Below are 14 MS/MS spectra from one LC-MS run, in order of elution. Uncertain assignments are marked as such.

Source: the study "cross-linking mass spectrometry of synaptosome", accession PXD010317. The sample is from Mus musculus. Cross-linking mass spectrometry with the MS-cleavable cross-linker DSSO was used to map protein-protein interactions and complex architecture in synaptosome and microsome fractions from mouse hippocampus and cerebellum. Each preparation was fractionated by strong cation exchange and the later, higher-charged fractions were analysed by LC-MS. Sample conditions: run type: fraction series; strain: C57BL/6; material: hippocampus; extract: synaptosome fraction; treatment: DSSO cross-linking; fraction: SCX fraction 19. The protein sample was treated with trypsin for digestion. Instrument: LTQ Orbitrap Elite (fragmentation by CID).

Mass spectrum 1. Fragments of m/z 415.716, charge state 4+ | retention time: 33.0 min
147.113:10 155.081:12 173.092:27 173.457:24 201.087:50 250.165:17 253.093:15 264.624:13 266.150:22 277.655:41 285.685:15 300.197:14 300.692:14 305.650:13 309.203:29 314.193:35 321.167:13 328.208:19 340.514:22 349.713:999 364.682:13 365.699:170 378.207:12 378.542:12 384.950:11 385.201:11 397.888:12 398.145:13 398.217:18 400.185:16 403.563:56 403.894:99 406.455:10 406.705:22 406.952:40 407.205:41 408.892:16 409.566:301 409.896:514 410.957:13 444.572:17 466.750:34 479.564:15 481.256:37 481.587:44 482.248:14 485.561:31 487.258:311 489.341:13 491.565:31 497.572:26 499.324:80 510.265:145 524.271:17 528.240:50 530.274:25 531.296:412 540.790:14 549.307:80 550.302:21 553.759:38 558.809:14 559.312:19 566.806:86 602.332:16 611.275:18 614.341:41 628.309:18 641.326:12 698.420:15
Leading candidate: AEGAAQLSEERAGSRK (99%)
Modified residues: none | Formula: C66H114N24O26 | Monoisotopic mass: 1658.8336 Da | Source protein: Bcl-2-like protein 13 (Bcl2l13, P59017) | Protein's organism: Mus musculus | Neutral mass: 1658.835 Da
Fragment assignments: 487.26 -> y14+++; 365.70 -> y14++++; 510.27 -> y9++; 566.81 -> y10++; 201.09 -> b2; 528.24 -> b6; 466.75 -> y8++; 173.09 -> a2; 530.27 -> y15+++; 340.51 -> y9+++; 444.57 -> y12+++; 400.19 -> b5; 378.54 -> y10+++ M+1; 378.21 -> y10+++; 641.33 -> b7; 147.11 -> y1

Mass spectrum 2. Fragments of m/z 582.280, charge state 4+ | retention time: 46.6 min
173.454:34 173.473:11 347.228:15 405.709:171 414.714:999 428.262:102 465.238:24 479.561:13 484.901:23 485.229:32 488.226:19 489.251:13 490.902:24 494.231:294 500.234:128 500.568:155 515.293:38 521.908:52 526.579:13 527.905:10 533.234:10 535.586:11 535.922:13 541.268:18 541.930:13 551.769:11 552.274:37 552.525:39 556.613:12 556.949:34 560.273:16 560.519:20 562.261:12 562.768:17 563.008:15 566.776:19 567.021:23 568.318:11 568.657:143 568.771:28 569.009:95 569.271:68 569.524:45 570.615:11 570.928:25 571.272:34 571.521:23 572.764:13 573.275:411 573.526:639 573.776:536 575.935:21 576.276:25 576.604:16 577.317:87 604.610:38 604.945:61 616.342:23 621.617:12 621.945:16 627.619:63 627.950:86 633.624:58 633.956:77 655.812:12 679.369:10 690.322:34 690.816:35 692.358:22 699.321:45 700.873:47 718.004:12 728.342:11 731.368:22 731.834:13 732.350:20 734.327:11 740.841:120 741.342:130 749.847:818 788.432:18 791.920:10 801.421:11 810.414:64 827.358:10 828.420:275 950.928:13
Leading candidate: QSVGRHGSLSADDSTPDTSPGVR (90%)
Modified residues: none | Formula: C93H152N32O38 | Monoisotopic mass: 2325.0945 Da | Source protein: C2 calcium-dependent domain-containing protein 4C (C2cd4c, Q5HZI2) | Protein's organism: Mus musculus | Neutral mass: 2325.091 Da
Fragment assignments: 414.71 -> y8++; 749.85 -> b15++; 828.42 -> y8; 405.71 -> y8-H2O++; 500.57 -> b15+++ M+1; 741.34 -> b15-NH3++; 500.23 -> b15+++; 740.84 -> b15-H2O++; 428.26 -> y4; 633.96 -> b19+++ M+1; 810.41 -> y8-H2O; 604.95 -> b18+++ M+1; 633.62 -> b19+++; 699.32 -> b14++; 515.29 -> y5; 604.61 -> b18+++; 690.82 -> b14-NH3++; 690.32 -> b14-H2O++; 570.93 -> b17+++; 465.24 -> y9++; 616.34 -> y6; 731.37 -> y7; 655.81 -> b13++; 718.00 -> b22+++

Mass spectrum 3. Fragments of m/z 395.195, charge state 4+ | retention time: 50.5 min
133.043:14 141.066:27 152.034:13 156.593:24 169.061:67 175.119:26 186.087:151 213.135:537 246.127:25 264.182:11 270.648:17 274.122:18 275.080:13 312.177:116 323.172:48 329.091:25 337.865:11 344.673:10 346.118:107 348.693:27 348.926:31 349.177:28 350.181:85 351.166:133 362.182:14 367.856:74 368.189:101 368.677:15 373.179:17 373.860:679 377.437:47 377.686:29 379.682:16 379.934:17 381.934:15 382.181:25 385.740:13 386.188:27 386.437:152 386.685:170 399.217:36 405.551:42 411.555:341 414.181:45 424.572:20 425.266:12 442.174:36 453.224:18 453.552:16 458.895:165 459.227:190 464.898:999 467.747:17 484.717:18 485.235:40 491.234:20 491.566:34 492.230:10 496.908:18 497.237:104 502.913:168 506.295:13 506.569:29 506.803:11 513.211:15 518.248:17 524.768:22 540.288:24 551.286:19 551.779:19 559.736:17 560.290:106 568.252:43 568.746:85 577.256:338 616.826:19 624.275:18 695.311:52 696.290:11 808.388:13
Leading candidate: ANC[Carbamidomethyl]IANHTGVDIHR (99%)
Modified residues: carbamidomethylation on C3 | Formula: C64H104N24O21S | Monoisotopic mass: 1576.7529 Da | Source protein: Sodium channel protein type 8 subunit alpha (Scn8a, Q9WTU3) | Protein's organism: Mus musculus | Neutral mass: 1576.751 Da
Fragment assignments: 464.90 -> y12+++; 373.86 -> y10+++; 213.14 -> y3++; 411.56 -> y11+++; 577.26 -> b11++; 502.91 -> y13+++; 186.09 -> b2; 312.18 -> y2; 346.12 -> b3; 560.29 -> y10++; 350.18 -> y9+++; 568.75 -> b11-NH3++; 169.06 -> b2-NH3; 377.44 -> y13++++; 568.25 -> b11-H2O++; 399.22 -> y7++; 442.17 -> b4-NH3; 348.93 -> y12++++; 377.69 -> y13++++ M+1; 349.18 -> y12++++ M+1; 348.69 -> y6++; 175.12 -> y1; 246.13 -> C[Carbamidomethyl]I-CO internal; 329.09 -> b3-NH3; 540.29 -> y4; 156.59 -> y2++; 524.77 -> y9++; 551.29 -> y10-H2O++; 551.78 -> y10-NH3++; 616.83 -> y11++; 274.12 -> C[Carbamidomethyl]I internal; 467.75 -> y8++; 270.65 -> y4++; 513.21 -> b5-NH3; 133.04 -> imm. C(cam); 275.08 -> NC[Carbamidomethyl] internal; 425.27 -> y3

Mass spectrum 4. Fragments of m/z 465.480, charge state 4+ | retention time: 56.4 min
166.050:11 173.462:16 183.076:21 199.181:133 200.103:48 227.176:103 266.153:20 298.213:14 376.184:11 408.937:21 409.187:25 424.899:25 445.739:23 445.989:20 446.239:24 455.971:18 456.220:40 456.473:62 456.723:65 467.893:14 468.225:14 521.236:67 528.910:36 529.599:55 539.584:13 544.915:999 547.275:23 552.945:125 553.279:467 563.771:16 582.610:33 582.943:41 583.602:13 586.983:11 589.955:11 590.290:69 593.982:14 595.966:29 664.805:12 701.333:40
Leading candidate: LIAC[Carbamidomethyl]FQGQHGTDAERR (90%)
Modified residues: carbamidomethylation on C4 | Formula: C77H123N27O25S | Monoisotopic mass: 1857.8904 Da | Source protein: Rho GTPase-activating protein 17 (Arhgap17, Q3UIA2) | Protein's organism: Mus musculus | Neutral mass: 1857.891 Da
Fragment assignments: 544.92 -> y14+++; 199.18 -> a2; 227.18 -> b2; 521.24 -> y13+++; 582.94 -> y15+++ M+1; 701.33 -> y12++; 582.61 -> y15+++; 409.19 -> y14++++ M+1; 408.94 -> y14++++; 266.15 -> y4++; 563.77 -> y10++; 468.23 -> y12+++ M+1; 467.89 -> y12+++; 298.21 -> b3; 664.81 -> b12++; 376.18 -> y10+++

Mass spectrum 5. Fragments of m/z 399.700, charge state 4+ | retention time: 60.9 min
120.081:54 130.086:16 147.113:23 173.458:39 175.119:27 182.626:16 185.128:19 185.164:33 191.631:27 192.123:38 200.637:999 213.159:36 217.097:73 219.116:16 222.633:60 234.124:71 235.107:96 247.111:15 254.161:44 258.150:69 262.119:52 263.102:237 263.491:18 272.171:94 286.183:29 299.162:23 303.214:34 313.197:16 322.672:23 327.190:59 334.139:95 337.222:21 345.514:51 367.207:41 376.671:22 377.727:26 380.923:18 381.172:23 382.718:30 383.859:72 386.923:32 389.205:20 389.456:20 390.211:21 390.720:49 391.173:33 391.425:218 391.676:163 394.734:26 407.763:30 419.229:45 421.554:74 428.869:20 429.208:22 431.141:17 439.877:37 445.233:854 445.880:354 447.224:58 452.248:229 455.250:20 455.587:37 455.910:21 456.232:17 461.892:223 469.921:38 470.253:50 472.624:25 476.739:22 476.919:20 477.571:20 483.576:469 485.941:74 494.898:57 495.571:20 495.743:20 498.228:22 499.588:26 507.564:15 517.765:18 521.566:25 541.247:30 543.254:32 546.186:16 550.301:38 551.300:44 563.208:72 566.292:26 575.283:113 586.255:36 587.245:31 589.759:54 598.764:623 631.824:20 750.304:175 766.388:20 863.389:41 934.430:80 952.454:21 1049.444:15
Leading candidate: FDAIYRGEEDPRK (99%)
Modified residues: none | Formula: C70H106N20O23 | Monoisotopic mass: 1594.7740 Da | Source protein: Calcium-dependent secretion activator 1 (Cadps, Q80TJ1) | Protein's organism: Mus musculus | Neutral mass: 1594.771 Da
Fragment assignments: 200.64 -> y3++; 445.23 -> y11+++; 598.76 -> b10++; 483.58 -> y12+++; 263.10 -> b2; 575.28 -> y9++; 235.11 -> a2; 334.14 -> b3; 421.55 -> y10+++; 383.86 -> y9+++; 258.15 -> y4++; 447.22 -> b4; 589.76 -> b10-H2O++; 120.08 -> imm. F; 419.23 -> a4; 254.16 -> PR internal; 192.12 -> y3-NH3++; 303.21 -> y2; 541.25 -> b9++; 322.67 -> y5++; 147.11 -> y1; 498.23 -> EDPR internal; 952.45 -> b8; 766.39 -> b6; 631.82 -> y10++; 185.13 -> AI internal; 431.14 -> GEED internal; 130.09 -> y1-NH3

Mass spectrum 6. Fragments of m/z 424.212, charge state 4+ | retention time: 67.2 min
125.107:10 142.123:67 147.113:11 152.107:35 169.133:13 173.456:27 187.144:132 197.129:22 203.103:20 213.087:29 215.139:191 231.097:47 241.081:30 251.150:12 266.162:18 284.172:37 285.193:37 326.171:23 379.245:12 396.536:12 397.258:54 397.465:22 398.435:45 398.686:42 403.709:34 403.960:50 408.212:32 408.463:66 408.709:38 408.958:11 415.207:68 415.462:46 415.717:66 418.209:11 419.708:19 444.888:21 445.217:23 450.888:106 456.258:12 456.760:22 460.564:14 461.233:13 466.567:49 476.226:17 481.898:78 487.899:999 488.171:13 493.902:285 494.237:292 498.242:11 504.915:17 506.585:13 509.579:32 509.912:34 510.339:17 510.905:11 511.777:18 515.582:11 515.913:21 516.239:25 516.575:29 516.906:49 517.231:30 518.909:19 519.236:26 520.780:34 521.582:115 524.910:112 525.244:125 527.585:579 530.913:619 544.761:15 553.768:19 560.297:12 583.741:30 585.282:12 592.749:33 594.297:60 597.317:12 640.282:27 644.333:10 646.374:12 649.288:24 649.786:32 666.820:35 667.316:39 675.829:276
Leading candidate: LTEYM[Oxidation]EHTYLIHK (99%)
Modified residues: oxidation on M5 | Formula: C77H116N18O23S | Monoisotopic mass: 1692.8181 Da | Source protein: Oxysterol-binding protein-related protein 1 (Osbpl1a, Q91XL9) | Protein's organism: Mus musculus | Neutral mass: 1692.819 Da
Fragment assignments: 527.59 -> y12+++; 494.24 -> y11+++ M+1; 493.90 -> y11+++; 675.83 -> y10++; 215.14 -> b2; 187.14 -> a2; 450.89 -> y10+++; 594.30 -> y9++; 397.26 -> y3; 516.91 -> b12+++ M+1; 667.32 -> y10-NH3++; 284.17 -> y2; 666.82 -> y10-H2O++; 520.78 -> y8++; 592.75 -> b9++; 649.79 -> b10++ M+1; 408.21 -> p-CH4SO++++; 583.74 -> b9-H2O++; 516.58 -> b12+++; 640.28 -> b10-H2O++; 649.29 -> b10++; 326.17 -> b3-H2O; 197.13 -> b2-H2O; 419.71 -> p-H2O++++; 511.78 -> y8-H2O++; 266.16 -> y2-H2O; 510.34 -> y4; 396.54 -> y9+++; 379.25 -> y3-H2O; 456.26 -> y7++; 147.11 -> y1

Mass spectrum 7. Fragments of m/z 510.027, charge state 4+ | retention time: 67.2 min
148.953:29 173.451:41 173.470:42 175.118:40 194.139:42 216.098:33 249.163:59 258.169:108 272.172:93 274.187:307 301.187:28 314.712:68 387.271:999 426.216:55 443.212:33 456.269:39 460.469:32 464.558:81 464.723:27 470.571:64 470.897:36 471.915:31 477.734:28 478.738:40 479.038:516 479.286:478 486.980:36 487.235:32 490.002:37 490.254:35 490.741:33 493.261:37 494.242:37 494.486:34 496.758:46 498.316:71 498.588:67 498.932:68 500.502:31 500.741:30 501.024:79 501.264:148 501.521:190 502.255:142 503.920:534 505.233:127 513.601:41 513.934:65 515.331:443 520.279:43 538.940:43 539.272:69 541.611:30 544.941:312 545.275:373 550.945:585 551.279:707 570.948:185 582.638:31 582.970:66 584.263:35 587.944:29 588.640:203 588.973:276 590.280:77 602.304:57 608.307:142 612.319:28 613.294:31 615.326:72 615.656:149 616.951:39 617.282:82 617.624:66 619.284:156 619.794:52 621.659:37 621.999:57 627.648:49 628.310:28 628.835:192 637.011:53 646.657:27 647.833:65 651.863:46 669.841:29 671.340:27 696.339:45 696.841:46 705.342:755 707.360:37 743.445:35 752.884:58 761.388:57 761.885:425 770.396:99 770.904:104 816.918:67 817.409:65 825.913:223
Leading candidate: GATTVTHRGPQTSDLQLVR (90%)
Modified residues: none | Formula: C85H145N29O29 | Monoisotopic mass: 2036.0763 Da | Source protein: Dixin (Dixdc1, Q80Y83) | Protein's organism: Mus musculus | Neutral mass: 2036.079 Da
Fragment assignments: 387.27 -> y3; 705.34 -> b14++; 551.28 -> b16+++ M+1; 550.95 -> b16+++; 515.33 -> y4; 761.89 -> b15++; 545.28 -> b11-NH3++; 274.19 -> y2; 588.97 -> b17+++ M+1; 825.91 -> b16++; 588.64 -> b17+++; 258.17 -> y4++; 314.71 -> y5++; 647.83 -> b13++; 752.88 -> b15-H2O++; 622.00 -> b18+++ M+1; 637.01 -> y17+++; 696.84 -> b14-H2O++ M+1; 696.34 -> b14-H2O++; 194.14 -> y3++; 175.12 -> y1; 621.66 -> b18+++; 743.45 -> y6

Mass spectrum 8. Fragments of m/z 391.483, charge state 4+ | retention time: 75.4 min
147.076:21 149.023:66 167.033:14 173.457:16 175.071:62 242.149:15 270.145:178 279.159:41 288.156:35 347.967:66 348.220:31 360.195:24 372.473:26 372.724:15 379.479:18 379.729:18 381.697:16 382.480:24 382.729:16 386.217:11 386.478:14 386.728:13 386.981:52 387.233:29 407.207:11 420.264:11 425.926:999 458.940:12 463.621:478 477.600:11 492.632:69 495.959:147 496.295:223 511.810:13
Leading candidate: SSLPRPSSILPPRR (75%)
Neutral mass: 1561.903 Da
Fragment assignments: 425.93 -> y11+++; 463.62 -> y12+++; 270.15 -> b3-H2O; 492.63 -> y13+++; 347.97 -> y12++++; 175.07 -> b2; 386.98 -> p-H2O++++; 288.16 -> b3; 348.22 -> y12++++ M+1; 387.23 -> p-H2O++++ M+1; 147.08 -> a2; 511.81 -> y9++

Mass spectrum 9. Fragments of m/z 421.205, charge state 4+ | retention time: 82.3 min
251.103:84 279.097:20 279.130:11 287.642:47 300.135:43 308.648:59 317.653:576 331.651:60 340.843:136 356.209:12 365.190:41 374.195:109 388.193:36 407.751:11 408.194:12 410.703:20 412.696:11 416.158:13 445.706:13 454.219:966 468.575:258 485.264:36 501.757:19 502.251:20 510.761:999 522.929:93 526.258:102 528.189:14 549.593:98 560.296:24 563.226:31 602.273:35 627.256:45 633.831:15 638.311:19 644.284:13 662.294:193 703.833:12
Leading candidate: DYHFVISREQMEK (99%)
Modified residues: none | Formula: C74H112N20O23S | Monoisotopic mass: 1680.7930 Da | Source protein: Disks large homolog 2 (Dlg2, Q91XM9) | Protein's organism: Mus musculus | Neutral mass: 1680.791 Da
Fragment assignments: 510.76 -> y8++; 454.22 -> y7++; 468.58 -> y11+++; 662.29 -> b5; 340.84 -> y8+++; 522.93 -> y12+++; 251.10 -> a2; 331.65 -> b5++; 388.19 -> b6++; 563.23 -> b4; 560.30 -> y9++; 502.25 -> y8-NH3++; 410.70 -> y6++; 279.10 -> b2; 501.76 -> y8-H2O++; 638.31 -> b10++; 633.83 -> y10++; 644.28 -> b5-H2O; 445.71 -> y7-NH3++; 416.16 -> b3; 703.83 -> b11++

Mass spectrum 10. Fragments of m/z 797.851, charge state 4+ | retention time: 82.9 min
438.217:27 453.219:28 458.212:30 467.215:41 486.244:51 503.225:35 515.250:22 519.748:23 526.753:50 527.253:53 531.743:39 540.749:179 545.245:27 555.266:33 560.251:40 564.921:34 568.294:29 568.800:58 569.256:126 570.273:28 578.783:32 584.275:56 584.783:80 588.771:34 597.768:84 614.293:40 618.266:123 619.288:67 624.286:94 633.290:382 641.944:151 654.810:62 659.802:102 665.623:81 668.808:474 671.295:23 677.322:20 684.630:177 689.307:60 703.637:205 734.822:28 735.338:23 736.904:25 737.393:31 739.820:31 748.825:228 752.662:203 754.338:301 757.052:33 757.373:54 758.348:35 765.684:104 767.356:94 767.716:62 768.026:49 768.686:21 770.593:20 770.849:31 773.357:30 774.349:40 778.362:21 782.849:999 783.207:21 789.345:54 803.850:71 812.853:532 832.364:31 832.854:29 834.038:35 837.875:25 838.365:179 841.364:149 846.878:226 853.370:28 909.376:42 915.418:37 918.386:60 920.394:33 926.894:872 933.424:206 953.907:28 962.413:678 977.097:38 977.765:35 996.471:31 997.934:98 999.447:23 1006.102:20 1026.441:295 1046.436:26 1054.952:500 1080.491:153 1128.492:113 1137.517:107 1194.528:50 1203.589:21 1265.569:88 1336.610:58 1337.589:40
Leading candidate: ERVC[Carbamidomethyl]SGPFFGGAAC[Carbamidomethyl]QGPQDEYRQC[Carbamidomethyl]GAQR (99%)
Modified residues: carbamidomethylation on C4, carbamidomethylation on C14 and carbamidomethylation on C24 | Formula: C131H198N44O44S3 | Monoisotopic mass: 3187.3771 Da | Source protein: Adhesion G protein-coupled receptor B1 (Adgrb1, Q3UHD1) | Protein's organism: Mus musculus | Neutral mass: 3187.375 Da
Fragment assignments: 782.85 -> y13++; 926.89 -> y15++; 962.41 -> y16++; 812.85 -> b15++; 1054.95 -> y19++; 668.81 -> b13++; 633.29 -> b12++; 754.34 -> y12++; 1026.44 -> y18++; 748.83 -> b14++; 846.88 -> y14++; 933.42 -> b8; 703.64 -> y19+++; 752.66 -> y20+++; 838.37 -> y14-NH3++; 540.75 -> b9++; 684.63 -> y18+++; 1080.49 -> b9; 641.94 -> y16+++; 841.36 -> b16++; 569.26 -> b10++; 618.27 -> y15+++; 1128.49 -> y20++; 1137.52 -> b10; 659.80 -> b13-H2O++; 997.93 -> y17++; 624.29 -> b12-H2O++; 1265.57 -> b12; 597.77 -> b11++; 665.62 -> y17+++; 803.85 -> b15-H2O++; 918.39 -> y15-NH3++; 689.31 -> b6; 1336.61 -> b13; 584.28 -> y9++; 1194.53 -> b11; 467.22 -> b8++; 560.25 -> b10-H2O++; 531.74 -> b9-H2O++; 915.42 -> b8-H2O; 503.23 -> y12+++; 834.04 -> y22+++; 564.92 -> y14+++; 588.77 -> b11-H2O++; 739.82 -> b14-H2O++; 832.36 -> b16-H2O++; 458.21 -> b8-H2O++; 832.85 -> b16-NH3++; 438.22 -> y7++; 545.25 -> b4; 1046.44 -> y19-NH3++; 837.88 -> y14-H2O++; 671.30 -> b6-H2O; 519.75 -> y8++

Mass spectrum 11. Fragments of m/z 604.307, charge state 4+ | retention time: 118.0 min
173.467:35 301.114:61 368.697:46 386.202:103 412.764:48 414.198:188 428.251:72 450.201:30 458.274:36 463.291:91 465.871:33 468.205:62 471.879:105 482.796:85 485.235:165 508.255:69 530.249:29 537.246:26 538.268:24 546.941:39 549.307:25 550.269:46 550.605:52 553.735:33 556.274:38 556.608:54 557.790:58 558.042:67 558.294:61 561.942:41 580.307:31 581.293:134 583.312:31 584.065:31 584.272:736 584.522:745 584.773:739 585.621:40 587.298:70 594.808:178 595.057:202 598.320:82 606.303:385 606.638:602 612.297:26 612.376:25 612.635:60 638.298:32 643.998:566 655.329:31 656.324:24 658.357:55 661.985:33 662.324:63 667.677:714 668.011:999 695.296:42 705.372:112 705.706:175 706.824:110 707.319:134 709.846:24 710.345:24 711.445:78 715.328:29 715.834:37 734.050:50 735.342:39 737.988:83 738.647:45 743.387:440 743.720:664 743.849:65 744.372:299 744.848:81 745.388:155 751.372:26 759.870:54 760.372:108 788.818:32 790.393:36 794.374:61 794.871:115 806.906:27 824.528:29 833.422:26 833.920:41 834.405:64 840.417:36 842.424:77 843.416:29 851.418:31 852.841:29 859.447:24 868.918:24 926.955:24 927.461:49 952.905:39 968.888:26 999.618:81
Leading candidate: GENLAIGFDIYKVEENRQYR (90%)
Modified residues: none | Formula: C107H164N30O34 | Monoisotopic mass: 2413.2026 Da | Source protein: Calpain-5 (Capn5, O08688) | Protein's organism: Mus musculus | Neutral mass: 2413.199 Da
Fragment assignments: 668.01 -> y16+++ M+1; 667.68 -> y16+++; 743.72 -> y18+++ M+1; 606.64 -> y14+++ M+1; 644.00 -> y15+++; 743.39 -> y18+++; 606.30 -> y14+++; 414.20 -> b4; 705.71 -> y17+++ M+1; 485.24 -> b5; 581.29 -> b6-NH3; 705.37 -> y17+++; 386.20 -> a4; 598.32 -> b6; 587.30 -> y13+++; 558.04 -> y18++++ M+1; 468.21 -> b5-NH3; 558.29 -> y18++++ M+2; 301.11 -> b3; 557.79 -> y18++++; 368.70 -> y5++; 580.31 -> b6-H2O; 806.91 -> y12++; 538.27 -> y12+++

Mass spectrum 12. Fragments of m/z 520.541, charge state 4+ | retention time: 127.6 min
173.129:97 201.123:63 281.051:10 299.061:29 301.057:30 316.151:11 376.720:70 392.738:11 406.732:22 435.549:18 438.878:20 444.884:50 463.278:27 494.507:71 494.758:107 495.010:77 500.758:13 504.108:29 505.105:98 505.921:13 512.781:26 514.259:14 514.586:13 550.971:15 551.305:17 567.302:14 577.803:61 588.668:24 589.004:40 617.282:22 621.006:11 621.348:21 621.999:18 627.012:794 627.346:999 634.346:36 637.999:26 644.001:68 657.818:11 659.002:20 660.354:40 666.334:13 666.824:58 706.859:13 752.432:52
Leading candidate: SIDLNRLITQRVSAAMYK (90%)
Modified residues: none | Formula: C90H155N27O27S | Monoisotopic mass: 2078.1306 Da | Source protein: Cytoplasmic FMR1-interacting protein 1 (Cyfip1, Q7TMB8) | Protein's organism: Mus musculus | Neutral mass: 2078.135 Da
Fragment assignments: 627.35 -> y16+++ M+1; 627.01 -> y16+++; 173.13 -> a2; 201.12 -> b2; 577.80 -> y10++; 589.00 -> y15+++ M+1; 634.35 -> y11++; 463.28 -> b8++; 588.67 -> y15+++; 406.73 -> b7++; 551.31 -> y14+++ M+1; 550.97 -> y14+++; 316.15 -> b3

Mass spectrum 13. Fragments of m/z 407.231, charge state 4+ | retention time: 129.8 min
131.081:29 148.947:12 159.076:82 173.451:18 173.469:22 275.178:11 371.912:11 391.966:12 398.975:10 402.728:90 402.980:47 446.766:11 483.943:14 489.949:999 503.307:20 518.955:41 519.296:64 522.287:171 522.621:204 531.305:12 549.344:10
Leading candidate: ASPHDILETIFVRK (90%)
Modified residues: none | Formula: C74H120N20O21 | Monoisotopic mass: 1624.8937 Da | Source protein: Autophagy-related protein 13 (Atg13, Q91YI1) | Protein's organism: Mus musculus | Neutral mass: 1624.895 Da
Fragment assignments: 489.95 -> y12+++; 402.73 -> p-H2O++++; 159.08 -> b2; 402.98 -> p-H2O++++ M+1; 518.96 -> y13+++; 131.08 -> a2; 503.31 -> y8++; 275.18 -> y4++; 446.77 -> y7++; 549.34 -> y4

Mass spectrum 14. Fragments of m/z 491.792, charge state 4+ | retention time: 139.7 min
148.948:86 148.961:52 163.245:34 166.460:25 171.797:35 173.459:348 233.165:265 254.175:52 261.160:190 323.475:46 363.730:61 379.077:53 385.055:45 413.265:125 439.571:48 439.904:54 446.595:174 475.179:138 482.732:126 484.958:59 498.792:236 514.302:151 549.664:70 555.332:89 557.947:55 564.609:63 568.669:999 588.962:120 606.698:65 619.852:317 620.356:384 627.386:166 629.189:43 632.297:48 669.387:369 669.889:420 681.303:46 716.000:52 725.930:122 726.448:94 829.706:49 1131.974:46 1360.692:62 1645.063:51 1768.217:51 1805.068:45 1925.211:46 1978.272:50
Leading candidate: FLGPVIVEIPHFAALRGK (90%)
Modified residues: none | Formula: C95H150N24O21 | Monoisotopic mass: 1963.1407 Da | Source protein: Ankyrin-2 (Ank2, Q8C8R3) | Protein's organism: Mus musculus | Neutral mass: 1963.139 Da
Fragment assignments: 568.67 -> y16+++; 669.89 -> y12++ M+1; 620.36 -> y11++ M+1; 669.39 -> y12++; 619.85 -> y11++; 233.17 -> a2; 498.79 -> y9++; 261.16 -> b2; 446.60 -> y12+++; 627.39 -> b6; 514.30 -> b5; 725.93 -> y13++; 726.45 -> b7; 555.33 -> y10++; 549.66 -> y15+++